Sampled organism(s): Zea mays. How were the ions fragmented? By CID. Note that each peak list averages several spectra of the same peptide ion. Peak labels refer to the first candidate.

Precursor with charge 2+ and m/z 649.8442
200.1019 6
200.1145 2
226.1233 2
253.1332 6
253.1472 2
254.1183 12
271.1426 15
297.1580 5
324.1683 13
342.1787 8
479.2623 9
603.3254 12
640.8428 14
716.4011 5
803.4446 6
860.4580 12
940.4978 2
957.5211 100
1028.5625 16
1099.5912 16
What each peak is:
957.5211  y10
1028.5625  y11
1099.5912  y12
271.1426  b3
640.8428  prec-H2O²⁺
324.1683  b4-H2O
860.4580  y9
603.3254  y6
254.1183  b3-NH3
479.2623  y10²⁺
342.1787  b4
200.1019  b2
803.4446  y8
253.1332  b3-H2O
716.4011  y7
297.1580  internal-AAPG
226.1233  internal-APG
940.4978  y10-NH3
Candidates, best first:
  QAAAPGSLGTAQAR (0.99)
Modifications: none
Calculated monoisotopic mass: 1297.6739 Da
Intensity explained: 99%